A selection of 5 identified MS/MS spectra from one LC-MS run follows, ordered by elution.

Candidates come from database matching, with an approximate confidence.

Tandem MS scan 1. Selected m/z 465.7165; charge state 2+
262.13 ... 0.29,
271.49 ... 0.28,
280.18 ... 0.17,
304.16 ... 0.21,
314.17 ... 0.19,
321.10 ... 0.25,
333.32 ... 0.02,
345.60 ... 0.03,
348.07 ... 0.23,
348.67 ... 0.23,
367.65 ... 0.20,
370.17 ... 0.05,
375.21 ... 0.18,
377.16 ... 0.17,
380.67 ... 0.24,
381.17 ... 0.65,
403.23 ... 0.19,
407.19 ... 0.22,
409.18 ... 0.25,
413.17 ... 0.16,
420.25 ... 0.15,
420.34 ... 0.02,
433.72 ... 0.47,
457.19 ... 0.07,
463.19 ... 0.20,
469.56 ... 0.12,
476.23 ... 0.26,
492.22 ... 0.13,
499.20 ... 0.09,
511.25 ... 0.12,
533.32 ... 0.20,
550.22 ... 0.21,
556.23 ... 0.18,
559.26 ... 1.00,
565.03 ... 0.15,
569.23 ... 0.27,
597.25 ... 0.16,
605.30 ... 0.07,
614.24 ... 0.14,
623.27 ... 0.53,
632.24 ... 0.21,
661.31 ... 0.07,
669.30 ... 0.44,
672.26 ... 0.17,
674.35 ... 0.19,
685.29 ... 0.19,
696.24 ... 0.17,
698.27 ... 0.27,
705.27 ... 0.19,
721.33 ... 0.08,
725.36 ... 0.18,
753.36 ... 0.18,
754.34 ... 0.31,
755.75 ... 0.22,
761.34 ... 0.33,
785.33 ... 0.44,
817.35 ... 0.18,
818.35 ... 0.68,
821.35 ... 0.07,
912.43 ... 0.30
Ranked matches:
#1 LGHM[Oxidation]VDDK - 90%
Assignments:
262.13 ... 0.29 [unassigned],
271.49 ... 0.28 [unassigned],
280.18 ... 0.17 [a3],
304.16 ... 0.21 [unassigned],
314.17 ... 0.19 [unassigned],
321.10 ... 0.25 [unassigned],
333.32 ... 0.02 [unassigned],
345.60 ... 0.03 [unassigned],
348.07 ... 0.23 [unassigned],
348.67 ... 0.23 [y6-CH4SO++],
367.65 ... 0.20 [unassigned],
370.17 ... 0.05 [unassigned],
375.21 ... 0.18 [unassigned],
377.16 ... 0.17 [y3],
380.67 ... 0.24 [y6++],
381.17 ... 0.65 [unassigned],
403.23 ... 0.19 [unassigned],
407.19 ... 0.22 [unassigned],
409.18 ... 0.25 [y7++],
413.17 ... 0.16 [unassigned],
420.25 ... 0.15 [unassigned],
420.34 ... 0.02 [unassigned],
433.72 ... 0.47 [p-CH4SO++],
457.19 ... 0.07 [unassigned],
463.19 ... 0.20 [unassigned],
469.56 ... 0.12 [unassigned],
476.23 ... 0.26 [y4],
492.22 ... 0.13 [unassigned],
499.20 ... 0.09 [unassigned],
511.25 ... 0.12 [unassigned],
533.32 ... 0.20 [unassigned],
550.22 ... 0.21 [unassigned],
556.23 ... 0.18 [unassigned],
559.26 ... 1.00 [unassigned],
565.03 ... 0.15 [unassigned],
569.23 ... 0.27 [unassigned],
597.25 ... 0.16 [unassigned],
605.30 ... 0.07 [b6-CH4SO],
614.24 ... 0.14 [unassigned],
623.27 ... 0.53 [y5],
632.24 ... 0.21 [unassigned],
661.31 ... 0.07 [unassigned],
669.30 ... 0.44 [b6],
672.26 ... 0.17 [unassigned],
674.35 ... 0.19 [unassigned],
685.29 ... 0.19 [unassigned],
696.24 ... 0.17 [unassigned],
698.27 ... 0.27 [unassigned],
705.27 ... 0.19 [unassigned],
721.33 ... 0.08 [unassigned],
725.36 ... 0.18 [unassigned],
753.36 ... 0.18 [unassigned],
754.34 ... 0.31 [unassigned],
755.75 ... 0.22 [unassigned],
761.34 ... 0.33 [unassigned],
785.33 ... 0.44 [unassigned],
817.35 ... 0.18 [y7],
818.35 ... 0.68 [unassigned],
821.35 ... 0.07 [unassigned],
912.43 ... 0.30 [unassigned]

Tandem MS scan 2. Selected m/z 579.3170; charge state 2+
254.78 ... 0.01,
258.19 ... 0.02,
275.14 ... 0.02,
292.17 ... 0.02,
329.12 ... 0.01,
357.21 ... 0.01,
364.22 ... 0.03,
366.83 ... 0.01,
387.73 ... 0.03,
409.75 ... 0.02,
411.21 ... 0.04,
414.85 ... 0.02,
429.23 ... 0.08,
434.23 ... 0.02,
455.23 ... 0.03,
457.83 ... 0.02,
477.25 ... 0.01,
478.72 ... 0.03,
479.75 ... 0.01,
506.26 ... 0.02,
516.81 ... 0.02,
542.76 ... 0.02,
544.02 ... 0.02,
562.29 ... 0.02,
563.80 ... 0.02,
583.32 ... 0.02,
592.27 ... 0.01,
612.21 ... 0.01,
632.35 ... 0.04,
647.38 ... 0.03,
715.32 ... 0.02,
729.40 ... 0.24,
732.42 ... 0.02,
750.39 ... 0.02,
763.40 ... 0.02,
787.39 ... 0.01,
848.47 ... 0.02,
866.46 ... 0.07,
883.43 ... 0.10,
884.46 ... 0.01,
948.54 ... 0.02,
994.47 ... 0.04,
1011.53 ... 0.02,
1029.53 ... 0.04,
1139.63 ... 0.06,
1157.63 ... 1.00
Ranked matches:
#1 KYHPELDKK - 99%
Assignments:
254.78 ... 0.01 [unassigned],
258.19 ... 0.02 [unassigned],
275.14 ... 0.02 [b2-NH3],
292.17 ... 0.02 [b2],
329.12 ... 0.01 [unassigned],
357.21 ... 0.01 [internal-LDK],
364.22 ... 0.03 [unassigned],
366.83 ... 0.01 [unassigned],
387.73 ... 0.03 [unassigned],
409.75 ... 0.02 [unassigned],
411.21 ... 0.04 [b3-H2O],
414.85 ... 0.02 [unassigned],
429.23 ... 0.08 [b3],
434.23 ... 0.02 [unassigned],
455.23 ... 0.03 [unassigned],
457.83 ... 0.02 [unassigned],
477.25 ... 0.01 [unassigned],
478.72 ... 0.03 [unassigned],
479.75 ... 0.01 [unassigned],
506.26 ... 0.02 [b8++],
516.81 ... 0.02 [unassigned],
542.76 ... 0.02 [unassigned],
544.02 ... 0.02 [unassigned],
562.29 ... 0.02 [unassigned],
563.80 ... 0.02 [unassigned],
583.32 ... 0.02 [unassigned],
592.27 ... 0.01 [unassigned],
612.21 ... 0.01 [unassigned],
632.35 ... 0.04 [y5],
647.38 ... 0.03 [unassigned],
715.32 ... 0.02 [unassigned],
729.40 ... 0.24 [y6],
732.42 ... 0.02 [unassigned],
750.39 ... 0.02 [b6-H2O],
763.40 ... 0.02 [unassigned],
787.39 ... 0.01 [unassigned],
848.47 ... 0.02 [y7-H2O],
866.46 ... 0.07 [y7],
883.43 ... 0.10 [b7],
884.46 ... 0.01 [unassigned],
948.54 ... 0.02 [unassigned],
994.47 ... 0.04 [unassigned],
1011.53 ... 0.02 [b8],
1029.53 ... 0.04 [y8],
1139.63 ... 0.06 [unassigned],
1157.63 ... 1.00 [unassigned]

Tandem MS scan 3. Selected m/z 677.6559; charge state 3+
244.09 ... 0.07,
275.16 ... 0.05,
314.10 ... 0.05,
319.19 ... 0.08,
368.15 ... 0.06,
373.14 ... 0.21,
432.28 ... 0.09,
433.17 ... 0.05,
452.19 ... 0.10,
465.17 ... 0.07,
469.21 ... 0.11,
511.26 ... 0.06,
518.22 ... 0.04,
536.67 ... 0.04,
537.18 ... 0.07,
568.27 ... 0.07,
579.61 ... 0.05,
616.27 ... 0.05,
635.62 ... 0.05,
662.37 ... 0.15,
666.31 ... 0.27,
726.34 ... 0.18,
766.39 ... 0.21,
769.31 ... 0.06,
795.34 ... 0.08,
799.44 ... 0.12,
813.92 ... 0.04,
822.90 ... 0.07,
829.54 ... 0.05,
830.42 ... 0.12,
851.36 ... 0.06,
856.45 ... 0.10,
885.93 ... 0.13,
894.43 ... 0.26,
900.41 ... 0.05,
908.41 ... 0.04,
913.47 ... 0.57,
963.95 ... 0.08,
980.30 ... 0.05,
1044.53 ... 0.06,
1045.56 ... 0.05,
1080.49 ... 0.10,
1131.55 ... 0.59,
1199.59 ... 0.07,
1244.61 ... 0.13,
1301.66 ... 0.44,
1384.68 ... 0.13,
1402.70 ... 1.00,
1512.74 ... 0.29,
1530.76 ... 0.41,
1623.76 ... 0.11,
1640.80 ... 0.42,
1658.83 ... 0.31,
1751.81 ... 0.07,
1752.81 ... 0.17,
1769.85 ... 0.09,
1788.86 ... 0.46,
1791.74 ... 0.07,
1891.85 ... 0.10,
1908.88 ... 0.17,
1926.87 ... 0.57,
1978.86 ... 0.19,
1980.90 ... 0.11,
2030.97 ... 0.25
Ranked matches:
#1 NEEQQTGLSMGGHTEITAK - 99%
Assignments:
244.09 ... 0.07 [b2],
275.16 ... 0.05 [unassigned],
314.10 ... 0.05 [unassigned],
319.19 ... 0.08 [y3],
368.15 ... 0.06 [unassigned],
373.14 ... 0.21 [b3],
432.28 ... 0.09 [y4],
433.17 ... 0.05 [unassigned],
452.19 ... 0.10 [unassigned],
465.17 ... 0.07 [unassigned],
469.21 ... 0.11 [unassigned],
511.26 ... 0.06 [unassigned],
518.22 ... 0.04 [unassigned],
536.67 ... 0.04 [unassigned],
537.18 ... 0.07 [unassigned],
568.27 ... 0.07 [unassigned],
579.61 ... 0.05 [unassigned],
616.27 ... 0.05 [unassigned],
635.62 ... 0.05 [unassigned],
662.37 ... 0.15 [y6],
666.31 ... 0.27 [unassigned],
726.34 ... 0.18 [unassigned],
766.39 ... 0.21 [unassigned],
769.31 ... 0.06 [b7-H2O],
795.34 ... 0.08 [unassigned],
799.44 ... 0.12 [y7],
813.92 ... 0.04 [unassigned],
822.90 ... 0.07 [unassigned],
829.54 ... 0.05 [unassigned],
830.42 ... 0.12 [unassigned],
851.36 ... 0.06 [unassigned],
856.45 ... 0.10 [y8],
885.93 ... 0.13 [y17-NH3++],
894.43 ... 0.26 [y17++],
900.41 ... 0.05 [b8],
908.41 ... 0.04 [unassigned],
913.47 ... 0.57 [y9],
963.95 ... 0.08 [unassigned],
980.30 ... 0.05 [unassigned],
1044.53 ... 0.06 [y10],
1045.56 ... 0.05 [unassigned],
1080.49 ... 0.10 [unassigned],
1131.55 ... 0.59 [y11],
1199.59 ... 0.07 [unassigned],
1244.61 ... 0.13 [y12],
1301.66 ... 0.44 [y13],
1384.68 ... 0.13 [y14-H2O],
1402.70 ... 1.00 [y14],
1512.74 ... 0.29 [y15-H2O],
1530.76 ... 0.41 [y15],
1623.76 ... 0.11 [unassigned],
1640.80 ... 0.42 [y16-H2O],
1658.83 ... 0.31 [y16],
1751.81 ... 0.07 [unassigned],
1752.81 ... 0.17 [unassigned],
1769.85 ... 0.09 [y17-H2O],
1788.86 ... 0.46 [unassigned],
1791.74 ... 0.07 [unassigned],
1891.85 ... 0.10 [unassigned],
1908.88 ... 0.17 [unassigned],
1926.87 ... 0.57 [unassigned],
1978.86 ... 0.19 [unassigned],
1980.90 ... 0.11 [unassigned],
2030.97 ... 0.25 [unassigned]

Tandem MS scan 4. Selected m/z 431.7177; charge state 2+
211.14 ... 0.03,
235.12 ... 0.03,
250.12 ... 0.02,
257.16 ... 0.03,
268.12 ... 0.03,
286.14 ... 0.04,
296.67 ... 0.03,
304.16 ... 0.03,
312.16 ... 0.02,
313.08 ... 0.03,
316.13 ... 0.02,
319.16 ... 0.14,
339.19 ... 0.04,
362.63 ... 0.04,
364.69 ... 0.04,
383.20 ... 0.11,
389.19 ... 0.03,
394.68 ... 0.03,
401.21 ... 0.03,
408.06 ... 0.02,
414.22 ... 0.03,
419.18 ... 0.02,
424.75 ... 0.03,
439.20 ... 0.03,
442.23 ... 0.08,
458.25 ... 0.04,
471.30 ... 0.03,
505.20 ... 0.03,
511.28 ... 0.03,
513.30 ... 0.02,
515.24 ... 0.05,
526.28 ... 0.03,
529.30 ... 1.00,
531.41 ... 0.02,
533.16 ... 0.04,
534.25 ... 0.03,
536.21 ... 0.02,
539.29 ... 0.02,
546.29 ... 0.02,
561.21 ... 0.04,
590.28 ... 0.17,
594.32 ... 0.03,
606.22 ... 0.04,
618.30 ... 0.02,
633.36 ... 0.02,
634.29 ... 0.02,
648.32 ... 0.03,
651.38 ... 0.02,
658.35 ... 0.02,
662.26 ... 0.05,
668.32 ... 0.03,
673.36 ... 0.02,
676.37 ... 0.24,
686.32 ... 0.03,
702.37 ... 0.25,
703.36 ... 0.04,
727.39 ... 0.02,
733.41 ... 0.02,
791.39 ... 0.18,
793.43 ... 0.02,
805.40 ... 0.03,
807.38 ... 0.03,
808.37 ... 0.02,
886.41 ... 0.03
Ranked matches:
#1 ADFPIGDK - 95%
Assignments:
211.14 ... 0.03 [internal-PI],
235.12 ... 0.03 [unassigned],
250.12 ... 0.02 [unassigned],
257.16 ... 0.03 [unassigned],
268.12 ... 0.03 [unassigned],
286.14 ... 0.04 [unassigned],
296.67 ... 0.03 [unassigned],
304.16 ... 0.03 [unassigned],
312.16 ... 0.02 [unassigned],
313.08 ... 0.03 [unassigned],
316.13 ... 0.02 [b3-H2O],
319.16 ... 0.14 [y3],
339.19 ... 0.04 [unassigned],
362.63 ... 0.04 [unassigned],
364.69 ... 0.04 [unassigned],
383.20 ... 0.11 [unassigned],
389.19 ... 0.03 [unassigned],
394.68 ... 0.03 [unassigned],
401.21 ... 0.03 [unassigned],
408.06 ... 0.02 [unassigned],
414.22 ... 0.03 [unassigned],
419.18 ... 0.02 [unassigned],
424.75 ... 0.03 [unassigned],
439.20 ... 0.03 [unassigned],
442.23 ... 0.08 [unassigned],
458.25 ... 0.04 [unassigned],
471.30 ... 0.03 [unassigned],
505.20 ... 0.03 [unassigned],
511.28 ... 0.03 [y5-H2O],
513.30 ... 0.02 [unassigned],
515.24 ... 0.05 [unassigned],
526.28 ... 0.03 [unassigned],
529.30 ... 1.00 [y5],
531.41 ... 0.02 [unassigned],
533.16 ... 0.04 [unassigned],
534.25 ... 0.03 [unassigned],
536.21 ... 0.02 [unassigned],
539.29 ... 0.02 [unassigned],
546.29 ... 0.02 [unassigned],
561.21 ... 0.04 [unassigned],
590.28 ... 0.17 [unassigned],
594.32 ... 0.03 [unassigned],
606.22 ... 0.04 [unassigned],
618.30 ... 0.02 [unassigned],
633.36 ... 0.02 [unassigned],
634.29 ... 0.02 [unassigned],
648.32 ... 0.03 [unassigned],
651.38 ... 0.02 [unassigned],
658.35 ... 0.02 [y6-H2O],
662.26 ... 0.05 [unassigned],
668.32 ... 0.03 [unassigned],
673.36 ... 0.02 [unassigned],
676.37 ... 0.24 [y6],
686.32 ... 0.03 [unassigned],
702.37 ... 0.25 [unassigned],
703.36 ... 0.04 [unassigned],
727.39 ... 0.02 [unassigned],
733.41 ... 0.02 [unassigned],
791.39 ... 0.18 [y7],
793.43 ... 0.02 [unassigned],
805.40 ... 0.03 [unassigned],
807.38 ... 0.03 [unassigned],
808.37 ... 0.02 [unassigned],
886.41 ... 0.03 [unassigned]

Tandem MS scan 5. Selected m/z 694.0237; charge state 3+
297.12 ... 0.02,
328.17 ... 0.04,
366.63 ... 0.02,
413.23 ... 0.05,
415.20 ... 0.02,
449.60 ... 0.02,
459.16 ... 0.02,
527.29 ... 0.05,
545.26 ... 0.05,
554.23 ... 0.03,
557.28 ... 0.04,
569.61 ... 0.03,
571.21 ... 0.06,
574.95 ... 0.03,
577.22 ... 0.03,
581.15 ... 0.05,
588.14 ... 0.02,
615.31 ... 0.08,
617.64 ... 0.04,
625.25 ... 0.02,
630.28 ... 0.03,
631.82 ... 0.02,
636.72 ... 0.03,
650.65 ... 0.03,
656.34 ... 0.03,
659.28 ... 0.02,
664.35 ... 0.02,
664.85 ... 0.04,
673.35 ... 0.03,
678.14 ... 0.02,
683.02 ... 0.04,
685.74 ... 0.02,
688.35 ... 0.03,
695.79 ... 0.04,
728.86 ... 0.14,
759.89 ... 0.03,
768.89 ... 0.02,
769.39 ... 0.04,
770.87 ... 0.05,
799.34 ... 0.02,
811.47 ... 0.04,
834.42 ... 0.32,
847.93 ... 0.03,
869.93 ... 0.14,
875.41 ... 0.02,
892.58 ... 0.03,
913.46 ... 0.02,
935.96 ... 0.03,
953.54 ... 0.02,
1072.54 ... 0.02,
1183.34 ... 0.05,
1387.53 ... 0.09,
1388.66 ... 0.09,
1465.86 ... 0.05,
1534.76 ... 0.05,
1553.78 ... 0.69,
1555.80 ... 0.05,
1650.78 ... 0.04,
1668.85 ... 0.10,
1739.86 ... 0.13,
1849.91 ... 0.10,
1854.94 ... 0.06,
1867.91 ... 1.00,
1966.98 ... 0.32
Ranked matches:
#1 IVEANPEVVSHNMETVRR - 90%
Assignments:
297.12 ... 0.02 [unassigned],
328.17 ... 0.04 [unassigned],
366.63 ... 0.02 [unassigned],
413.23 ... 0.05 [b4],
415.20 ... 0.02 [unassigned],
449.60 ... 0.02 [unassigned],
459.16 ... 0.02 [unassigned],
527.29 ... 0.05 [b5],
545.26 ... 0.05 [unassigned],
554.23 ... 0.03 [unassigned],
557.28 ... 0.04 [unassigned],
569.61 ... 0.03 [unassigned],
571.21 ... 0.06 [unassigned],
574.95 ... 0.03 [unassigned],
577.22 ... 0.03 [unassigned],
581.15 ... 0.05 [unassigned],
588.14 ... 0.02 [unassigned],
615.31 ... 0.08 [unassigned],
617.64 ... 0.04 [unassigned],
625.25 ... 0.02 [unassigned],
630.28 ... 0.03 [unassigned],
631.82 ... 0.02 [unassigned],
636.72 ... 0.03 [unassigned],
650.65 ... 0.03 [unassigned],
656.34 ... 0.03 [unassigned],
659.28 ... 0.02 [unassigned],
664.35 ... 0.02 [y11++],
664.85 ... 0.04 [unassigned],
673.35 ... 0.03 [unassigned],
678.14 ... 0.02 [unassigned],
683.02 ... 0.04 [unassigned],
685.74 ... 0.02 [unassigned],
688.35 ... 0.03 [p-NH3+++],
695.79 ... 0.04 [unassigned],
728.86 ... 0.14 [y12++],
759.89 ... 0.03 [unassigned],
768.89 ... 0.02 [y13-NH3++],
769.39 ... 0.04 [unassigned],
770.87 ... 0.05 [unassigned],
799.34 ... 0.02 [unassigned],
811.47 ... 0.04 [unassigned],
834.42 ... 0.32 [y14++],
847.93 ... 0.03 [unassigned],
869.93 ... 0.14 [y15++],
875.41 ... 0.02 [unassigned],
892.58 ... 0.03 [unassigned],
913.46 ... 0.02 [unassigned],
935.96 ... 0.03 [unassigned],
953.54 ... 0.02 [unassigned],
1072.54 ... 0.02 [unassigned],
1183.34 ... 0.05 [unassigned],
1387.53 ... 0.09 [unassigned],
1388.66 ... 0.09 [unassigned],
1465.86 ... 0.05 [unassigned],
1534.76 ... 0.05 [unassigned],
1553.78 ... 0.69 [y13],
1555.80 ... 0.05 [unassigned],
1650.78 ... 0.04 [b15],
1668.85 ... 0.10 [unassigned],
1739.86 ... 0.13 [unassigned],
1849.91 ... 0.10 [y16-H2O],
1854.94 ... 0.06 [unassigned],
1867.91 ... 1.00 [y16],
1966.98 ... 0.32 [y17]

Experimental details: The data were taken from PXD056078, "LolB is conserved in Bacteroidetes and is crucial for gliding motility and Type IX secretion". The specimen is from Flavobacterium johnsoniae. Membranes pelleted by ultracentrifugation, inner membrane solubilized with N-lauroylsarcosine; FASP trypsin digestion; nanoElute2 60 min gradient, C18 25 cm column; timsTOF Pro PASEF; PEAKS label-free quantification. For digestion, trypsin was used. Analysis was carried out on timsTOF Pro.